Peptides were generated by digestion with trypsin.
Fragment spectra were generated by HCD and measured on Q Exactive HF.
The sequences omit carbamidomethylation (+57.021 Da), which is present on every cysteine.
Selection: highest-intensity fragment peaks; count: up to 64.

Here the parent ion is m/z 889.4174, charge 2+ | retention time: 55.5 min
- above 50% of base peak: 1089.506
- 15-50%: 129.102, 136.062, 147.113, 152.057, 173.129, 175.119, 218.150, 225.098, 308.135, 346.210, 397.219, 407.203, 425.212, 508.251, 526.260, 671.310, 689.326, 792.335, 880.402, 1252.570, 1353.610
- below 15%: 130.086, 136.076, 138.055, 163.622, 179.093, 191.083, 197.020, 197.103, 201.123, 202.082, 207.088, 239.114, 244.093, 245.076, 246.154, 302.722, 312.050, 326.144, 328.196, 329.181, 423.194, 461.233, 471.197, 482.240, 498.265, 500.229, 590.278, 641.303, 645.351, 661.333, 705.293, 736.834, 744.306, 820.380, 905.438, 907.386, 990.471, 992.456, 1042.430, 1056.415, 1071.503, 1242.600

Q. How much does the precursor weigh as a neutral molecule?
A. 1776.820 Da, calculated as (m/z − 1.00728) × 2.

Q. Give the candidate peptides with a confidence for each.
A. {"SISHTYPSLSDEDQAK": "almost certain"}

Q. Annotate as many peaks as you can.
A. 129.102 = y1-H2O, 130.086 = y1-NH3, 136.076 = immonium Y, 147.113 = y1, 173.129 = a2, 197.103 = SH-CO internal, 201.123 = b2, 207.088 = SH-H2O internal, 218.150 = y2, 225.098 = SH internal, 239.114 = HT internal, 244.093 = DQ internal, 245.076 = DE internal, 308.135 = SHT-H2O internal, 326.144 = SHT internal, 328.196 = y3-H2O, 329.181 = y3-NH3, 346.210 = y3, 397.219 = a4, 407.203 = b4-H2O, 425.212 = b4, 461.233 = y4, 498.265 = a5, 508.251 = b5-H2O, 526.260 = b5, 590.278 = y5, 661.333 = a6, 671.310 = b6-H2O, 689.326 = b6, 736.834 = y13-H2O++, 792.335 = y7, 880.402 = precursor-H2O++, 992.456 = y9, 1071.503 = y10-H2O, 1089.506 = y10, 1252.570 = y11, 1353.610 = y12

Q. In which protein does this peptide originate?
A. Calx-beta domain-containing protein (ncx-3, G5ECW0, Caenorhabditis elegans), residues 279 to 294.

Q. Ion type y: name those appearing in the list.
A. y1, y2, y3, y4, y5, y7, y9, y10, y11 and y12.

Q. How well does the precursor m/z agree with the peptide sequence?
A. Calculated m/z 889.4156 implies an error of +2.0 ppm.

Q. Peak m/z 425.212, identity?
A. m/z 425.212 is b4: the first 4 residues (SISH), charge 1+.